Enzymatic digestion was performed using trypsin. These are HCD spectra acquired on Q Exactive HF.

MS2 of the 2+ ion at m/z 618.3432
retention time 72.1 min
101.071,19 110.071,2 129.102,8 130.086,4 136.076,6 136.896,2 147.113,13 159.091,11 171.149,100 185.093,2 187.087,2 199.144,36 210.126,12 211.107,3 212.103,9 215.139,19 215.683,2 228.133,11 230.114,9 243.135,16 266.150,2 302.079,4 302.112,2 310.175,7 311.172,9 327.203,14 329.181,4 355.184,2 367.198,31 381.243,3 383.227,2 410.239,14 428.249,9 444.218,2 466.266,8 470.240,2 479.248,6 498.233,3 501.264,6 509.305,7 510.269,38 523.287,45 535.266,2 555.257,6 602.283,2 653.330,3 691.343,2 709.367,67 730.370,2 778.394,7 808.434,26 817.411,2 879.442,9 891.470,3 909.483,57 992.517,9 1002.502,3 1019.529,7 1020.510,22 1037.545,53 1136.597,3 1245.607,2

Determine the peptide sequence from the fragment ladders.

The precursor appears at m/z 618.3432 with charge 2+; its neutral mass is 1234.672 Da.

y-ion ladder, read starting at the C-terminus, from H2O plus a proton (19.018):
y1 147.113: +128.095 = K
y2 310.175: +163.062 = Y
y3 367.198: +57.023 = G
y4 466.266: +99.068 = V
y5 523.287: +57.021 = G
y6 709.367: +186.080 = W
y7 808.434: +99.067 = V
y8 909.483: +101.049 = T
y9 1037.545: +128.062 = Q
Gap between the last y ion and the whole peptide (MH+): 198.13 = tentatively V + V

The b-ion series, read from the N-terminus, with a start of 1.007 (one proton):
b2 199.144: +198.137 = tentatively V + V
b3 327.203: +128.059 = Q
b4 428.249: +101.046 = T

The steps fix (198.137 Da)QTVWGVGYK, where a mass stands for residues that they leave open.

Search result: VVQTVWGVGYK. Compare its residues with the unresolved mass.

VV weighs 198.137, for the gap of 198.137.
Whole peptide: calculated 1234.671 Da, measured 1234.672.

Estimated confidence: confident, 99%
Marked peaks: immonium Q 101.071, y1-H2O 129.102, y1-NH3 130.086, immonium Y 136.076, y1 147.113, immonium W 159.091, a2 171.149, b2 199.144, QT-H2O internal 212.103, VQ internal 228.133, QT internal 230.114, y2 310.175, VQT-H2O internal 311.172, b3 327.203, VQT internal 329.181, y6^2+ 355.184, y3 367.198, b4-H2O 410.239, b4 428.249, y4 466.266, b5-H2O 509.305, y9-H2O^2+ 510.269, y5 523.287, y6 709.367, y7 808.434, y8-H2O 891.470, y8 909.483, y9-H2O 1019.529, y9-NH3 1020.510, y9 1037.545